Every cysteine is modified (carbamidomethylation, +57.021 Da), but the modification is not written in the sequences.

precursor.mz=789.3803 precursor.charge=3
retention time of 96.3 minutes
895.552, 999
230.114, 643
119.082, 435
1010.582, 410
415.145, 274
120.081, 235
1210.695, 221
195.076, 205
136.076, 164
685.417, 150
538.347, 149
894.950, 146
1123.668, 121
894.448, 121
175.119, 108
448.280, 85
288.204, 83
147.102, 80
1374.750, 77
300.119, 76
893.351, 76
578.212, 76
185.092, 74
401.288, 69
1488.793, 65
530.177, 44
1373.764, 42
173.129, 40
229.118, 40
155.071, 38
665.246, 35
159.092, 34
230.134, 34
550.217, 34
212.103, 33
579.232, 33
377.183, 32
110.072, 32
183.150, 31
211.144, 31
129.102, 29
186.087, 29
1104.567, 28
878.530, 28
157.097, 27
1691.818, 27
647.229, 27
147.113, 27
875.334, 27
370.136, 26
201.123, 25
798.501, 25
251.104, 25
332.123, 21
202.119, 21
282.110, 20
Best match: TQFSDPSDDYSIDPIFHILR
Probability correct: 99%
Runners-up: none close
Modifications: none | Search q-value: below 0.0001 | Organism: Solanum lycopersicum | Measured neutral mass: 2365.119 Da | Order not fixed by the main ion series: T1-Q2, S4-D5, P6-D8
Fragment annotation: [(110.072, "imm(H)"), (120.081, "imm(F)"), (136.076, "imm(Y)"), (157.097, "int. PS-CO"), (173.129, "int. SI-CO"), (175.119, "y1"), (183.150, "int. PI-CO"), (185.092, "int. PS"), (201.123, "int. SI"), (202.119, "a2"), (211.144, "int. PI"), (212.103, "b2-H2O"), (229.118, "int. ID"), (230.114, "b2"), (251.104, "int. YS"), (282.110, "int. SDP-H2O"), (288.204, "y2"), (300.119, "int. SDP"), (377.183, "b3"), (401.288, "y3"), (415.145, "int. DPSD"), (448.280, "y7++"), (538.347, "y4"), (578.212, "int. PSDDY"), (665.246, "int. PSDDYS"), (685.417, "y5"), (798.501, "y6"), (878.530, "y7-NH3"), (894.448, "y15++"), (894.950, "y15++ isotope"), (895.552, "y7"), (1010.582, "y8"), (1123.668, "y9"), (1210.695, "y10"), (1373.764, "y11"), (1488.793, "y12")]

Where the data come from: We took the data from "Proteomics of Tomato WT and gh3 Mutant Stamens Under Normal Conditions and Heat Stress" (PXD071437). The specimen is from Solanum lycopersicum. The digesting enzyme was trypsin. Mass spectrometer used: Q Exactive.